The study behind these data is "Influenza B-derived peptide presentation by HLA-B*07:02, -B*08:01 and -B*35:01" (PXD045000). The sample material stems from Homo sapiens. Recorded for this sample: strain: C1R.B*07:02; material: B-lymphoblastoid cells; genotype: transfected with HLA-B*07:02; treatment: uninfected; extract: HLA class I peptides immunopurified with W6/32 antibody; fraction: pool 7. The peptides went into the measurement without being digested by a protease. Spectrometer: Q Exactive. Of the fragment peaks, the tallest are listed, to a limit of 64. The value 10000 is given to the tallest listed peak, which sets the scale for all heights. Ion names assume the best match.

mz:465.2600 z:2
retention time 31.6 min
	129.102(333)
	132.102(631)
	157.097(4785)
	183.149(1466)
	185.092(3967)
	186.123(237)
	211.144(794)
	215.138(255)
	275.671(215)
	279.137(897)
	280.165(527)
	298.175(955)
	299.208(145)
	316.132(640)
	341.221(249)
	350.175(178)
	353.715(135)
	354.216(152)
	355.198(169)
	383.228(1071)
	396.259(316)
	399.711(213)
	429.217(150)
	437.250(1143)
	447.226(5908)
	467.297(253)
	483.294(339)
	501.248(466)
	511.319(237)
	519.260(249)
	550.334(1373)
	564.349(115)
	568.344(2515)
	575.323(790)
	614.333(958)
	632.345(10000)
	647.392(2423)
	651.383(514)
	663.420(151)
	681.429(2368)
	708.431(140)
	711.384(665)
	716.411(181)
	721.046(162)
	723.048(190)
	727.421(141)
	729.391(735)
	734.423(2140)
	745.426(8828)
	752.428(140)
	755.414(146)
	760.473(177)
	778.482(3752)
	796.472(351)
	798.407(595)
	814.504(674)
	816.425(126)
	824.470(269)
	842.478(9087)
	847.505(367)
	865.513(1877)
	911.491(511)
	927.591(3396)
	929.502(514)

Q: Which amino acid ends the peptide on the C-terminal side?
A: Residue: leucine or isoleucine (L/I).

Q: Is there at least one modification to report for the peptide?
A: Yes, report oxidation on M8.

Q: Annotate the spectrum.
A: 132.102: y1; 279.137: y2; 350.175: y3; 447.226: y4; 575.323: y5; 632.345: y6; 745.426: y7; 842.478: y8; 185.092: b2; 298.175: b3; 355.198: b4; 483.294: b5; 651.383: b7; 399.711: b8(2+); 215.138: y2-64; 383.228: y4-64; 429.217: y4-18; 568.344: y6-64; 681.429: y7-64; 778.482: y8-64; 280.165: b3-18; 734.423: b8-64; 157.097: a2; 183.149: internal PL-28; 186.123: internal GK; 211.144: internal PL; 299.208: internal LGK; 316.132: internal PAM(ox); 354.216: internal GKPA; 396.259: internal PLGK; 564.349: internal PLGKPA

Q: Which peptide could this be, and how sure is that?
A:
#1 SPLGKPAM(ox)L [99%]

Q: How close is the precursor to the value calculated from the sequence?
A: m/z calculated: 465.2599. Resulting error: +0.3 ppm.

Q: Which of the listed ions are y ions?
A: y1, y2, y3, y4, y5, y6, y7 and y8.